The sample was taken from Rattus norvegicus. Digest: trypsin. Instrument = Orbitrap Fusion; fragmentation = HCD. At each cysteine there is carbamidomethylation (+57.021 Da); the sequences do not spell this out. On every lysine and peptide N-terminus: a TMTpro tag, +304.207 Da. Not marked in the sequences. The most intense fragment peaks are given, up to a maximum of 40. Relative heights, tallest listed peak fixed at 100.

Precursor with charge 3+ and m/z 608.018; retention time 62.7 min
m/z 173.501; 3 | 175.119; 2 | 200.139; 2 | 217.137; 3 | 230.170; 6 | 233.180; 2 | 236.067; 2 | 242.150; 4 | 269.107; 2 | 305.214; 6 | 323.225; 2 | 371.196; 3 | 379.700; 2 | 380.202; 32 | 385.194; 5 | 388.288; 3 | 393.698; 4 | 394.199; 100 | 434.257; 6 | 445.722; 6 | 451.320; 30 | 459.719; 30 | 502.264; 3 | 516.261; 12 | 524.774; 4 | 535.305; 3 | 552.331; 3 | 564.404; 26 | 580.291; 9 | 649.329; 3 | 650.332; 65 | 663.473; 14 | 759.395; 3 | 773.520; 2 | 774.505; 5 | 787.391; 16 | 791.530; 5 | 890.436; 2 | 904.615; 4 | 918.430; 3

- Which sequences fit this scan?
  1. ETDHMLQVLK | 99%

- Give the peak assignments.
  242.150 → int(LQ)
269.107 → int(HM)
305.214 → intact tag
385.194 → b4-H2O++
394.199 → b4++
434.257 → b1
451.320 → y1
459.719 → b5++
516.261 → b6++
535.305 → b2
564.404 → y2
580.291 → b7++
650.332 → b3
663.473 → y3
759.395 → a4
773.520 → y4-H2O
774.505 → y4-NH3
787.391 → b4
791.530 → y4
890.436 → a5
904.615 → y5
918.430 → b5

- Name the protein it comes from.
  Utrophin (Utrn, G3V7L1), residues 1341 to 1350.